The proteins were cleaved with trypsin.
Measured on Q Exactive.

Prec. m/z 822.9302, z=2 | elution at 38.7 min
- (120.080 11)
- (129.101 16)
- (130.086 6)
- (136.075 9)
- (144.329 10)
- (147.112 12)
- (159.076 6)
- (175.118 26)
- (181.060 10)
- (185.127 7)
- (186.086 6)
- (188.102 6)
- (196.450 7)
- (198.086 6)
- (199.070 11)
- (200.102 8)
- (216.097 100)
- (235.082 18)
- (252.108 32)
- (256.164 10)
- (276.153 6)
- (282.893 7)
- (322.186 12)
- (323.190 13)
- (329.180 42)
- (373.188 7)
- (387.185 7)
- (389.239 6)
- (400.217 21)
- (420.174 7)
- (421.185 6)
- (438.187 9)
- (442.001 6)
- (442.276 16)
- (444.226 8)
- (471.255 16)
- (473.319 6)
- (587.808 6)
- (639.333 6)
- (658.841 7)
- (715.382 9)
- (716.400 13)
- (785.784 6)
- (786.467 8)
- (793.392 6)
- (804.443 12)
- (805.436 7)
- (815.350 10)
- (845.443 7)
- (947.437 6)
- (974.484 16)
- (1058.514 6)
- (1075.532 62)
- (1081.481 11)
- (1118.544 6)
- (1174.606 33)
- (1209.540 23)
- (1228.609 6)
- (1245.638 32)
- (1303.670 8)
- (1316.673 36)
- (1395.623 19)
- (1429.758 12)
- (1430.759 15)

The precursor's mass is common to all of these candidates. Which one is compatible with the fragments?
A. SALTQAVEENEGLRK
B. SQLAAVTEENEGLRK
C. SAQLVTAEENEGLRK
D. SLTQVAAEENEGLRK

Which one? B, SQLAAVTEENEGLRK.

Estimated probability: 99%
Explained peaks: y1-H2O 129.101; y1-NH3 130.086; y1 147.112; int(LA) 185.127; a2 188.102; b2-H2O 198.086; b2-NH3 199.070; b2 216.097; int(LAA) 256.164; b3 329.180; b4 400.217; b5 471.255; y4 473.319; y10++ 587.808; y12++ 658.841; y13++ 715.382; y6 716.400; y7 845.443; y8 974.484; y9-NH3 1058.514; y9 1075.532; y10 1174.606; y11-NH3 1228.609; y11 1245.638; y12 1316.673; y13 1429.758; y13 isotope 1430.759